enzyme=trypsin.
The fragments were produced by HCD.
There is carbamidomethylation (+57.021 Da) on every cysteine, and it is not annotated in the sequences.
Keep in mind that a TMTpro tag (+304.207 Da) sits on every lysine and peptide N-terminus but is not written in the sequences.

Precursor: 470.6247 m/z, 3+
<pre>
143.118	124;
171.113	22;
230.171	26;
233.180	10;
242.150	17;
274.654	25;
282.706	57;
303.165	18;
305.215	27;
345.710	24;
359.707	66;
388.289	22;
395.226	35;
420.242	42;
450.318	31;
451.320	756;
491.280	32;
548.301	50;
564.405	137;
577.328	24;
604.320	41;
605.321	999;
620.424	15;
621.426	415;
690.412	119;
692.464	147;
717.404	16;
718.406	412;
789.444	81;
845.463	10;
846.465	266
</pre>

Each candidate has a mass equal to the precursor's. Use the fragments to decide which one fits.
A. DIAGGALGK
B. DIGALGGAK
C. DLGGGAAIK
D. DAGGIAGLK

Selected: D, DAGGIAGLK.

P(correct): 0.99
Ion assignments: 605.321 [b4] | 451.320 [y1] | 621.426 [y3] | 718.406 [b5] | 846.465 [b7] | 692.464 [y4] | 564.405 [y2] | 143.118 [GI-CO internal] | 690.412 [a5] | 789.444 [b6] | 282.706 [y2++] | 548.301 [b3] | 420.242 [b1] | 491.280 [b2] | 305.215 [intact tag] | 577.328 [a4] | 171.113 [GI internal] | 242.150 [GIA internal]